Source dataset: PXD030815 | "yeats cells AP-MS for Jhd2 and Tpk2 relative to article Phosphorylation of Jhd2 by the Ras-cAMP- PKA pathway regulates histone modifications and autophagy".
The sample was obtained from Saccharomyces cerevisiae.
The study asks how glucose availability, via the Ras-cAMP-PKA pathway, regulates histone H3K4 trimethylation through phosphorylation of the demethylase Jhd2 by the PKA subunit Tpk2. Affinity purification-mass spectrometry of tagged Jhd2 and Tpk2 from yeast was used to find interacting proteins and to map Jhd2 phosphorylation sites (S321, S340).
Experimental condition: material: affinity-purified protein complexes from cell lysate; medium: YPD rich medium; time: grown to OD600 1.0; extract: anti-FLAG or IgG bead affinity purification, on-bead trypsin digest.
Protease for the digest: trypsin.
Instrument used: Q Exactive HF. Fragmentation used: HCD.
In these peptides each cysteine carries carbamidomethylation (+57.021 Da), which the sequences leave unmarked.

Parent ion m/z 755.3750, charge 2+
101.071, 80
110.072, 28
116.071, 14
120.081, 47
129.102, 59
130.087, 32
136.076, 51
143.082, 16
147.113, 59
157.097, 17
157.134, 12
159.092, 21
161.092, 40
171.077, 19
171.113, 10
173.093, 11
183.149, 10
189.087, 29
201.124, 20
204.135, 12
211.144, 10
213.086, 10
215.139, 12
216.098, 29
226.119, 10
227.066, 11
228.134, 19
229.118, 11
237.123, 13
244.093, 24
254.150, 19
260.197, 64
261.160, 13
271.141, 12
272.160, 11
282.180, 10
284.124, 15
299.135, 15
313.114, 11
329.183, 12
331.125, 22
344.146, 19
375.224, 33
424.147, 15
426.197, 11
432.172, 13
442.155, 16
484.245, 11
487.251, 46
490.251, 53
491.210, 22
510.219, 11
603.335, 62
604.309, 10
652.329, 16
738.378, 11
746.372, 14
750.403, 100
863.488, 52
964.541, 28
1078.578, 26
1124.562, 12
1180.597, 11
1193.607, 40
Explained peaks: 750.40: y6, 101.07: Q immonium, 260.20: y2, 603.34: y5, 147.11: y1, 129.10: y1-H2O, 490.25: y4, 863.49: y7, 120.08: F immonium, 1193.61: y10, 161.09: a2, 375.22: y3, 130.09: y1-NH3, 216.10: internal SQ, 189.09: b2, 964.54: y8, 1078.58: y9, 244.09: internal QD, 331.13: internal SQD, 201.12: internal LD-CO, 344.15: internal LDD, 171.08: b2-H2O, 652.33: y11-H2O²⁺, 299.14: b3-H2O, 746.37: p-H2O²⁺, 261.16: internal LF, 432.17: b4, 329.18: internal NTL, 215.14: internal TL, 313.11: internal SQD-H2O, 229.12: internal LD
Likeliest peptide: TSQDNTLFLDDLK
Conf.: 99%
Alternative assignments: none
Mods: none
Calculated mass: 1508.7359 Da
Precursor mass error: -0.3 ppm
Matched intensity: 67%
Observed mass: 1508.735 Da